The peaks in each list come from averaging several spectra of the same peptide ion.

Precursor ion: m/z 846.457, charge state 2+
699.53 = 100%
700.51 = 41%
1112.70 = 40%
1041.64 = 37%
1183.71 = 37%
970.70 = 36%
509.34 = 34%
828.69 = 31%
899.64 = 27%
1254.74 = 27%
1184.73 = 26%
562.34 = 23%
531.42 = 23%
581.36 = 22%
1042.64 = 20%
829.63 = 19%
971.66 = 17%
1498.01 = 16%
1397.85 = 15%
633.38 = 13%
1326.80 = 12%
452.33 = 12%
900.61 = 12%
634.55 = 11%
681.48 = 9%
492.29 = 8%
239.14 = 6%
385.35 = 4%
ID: GHTAAAAAAAAEPALGLTK
How sure: 99%
Elemental formula: C73H122N22O24; Theoretical neutral mass: 1690.9002 Da; Backbone bonds with an ion: 10 of 18; Order taken from the database: G1-H2, T3-A5, P13-A14, L15-K19
Ion assignments: 531.42 y(5) | 699.53 y(7) | 828.69 y(8) | 899.64 y(9) | 970.70 y(10) | 1041.64 y(11) | 1112.70 y(12) | 1183.71 y(13) | 1254.74 y(14) | 1498.01 y(17) | 509.34 b(6) | 581.36 b(14)^2 | 681.48 y(7)-H2O | 492.29 b(6)-NH3 | 562.34 b(7)-H2O | 633.38 b(8)-H2O | 700.51 y(7) M+1 | 829.63 y(8) M+1 | 900.61 y(9) M+1 | 971.66 y(10) M+1 | 1042.64 y(11) M+1 | 1184.73 y(13) M+1

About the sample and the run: This one is from Zea mays. Fragment ions were generated by HCD. MS2 resolution: low (0.5 m/z tolerance).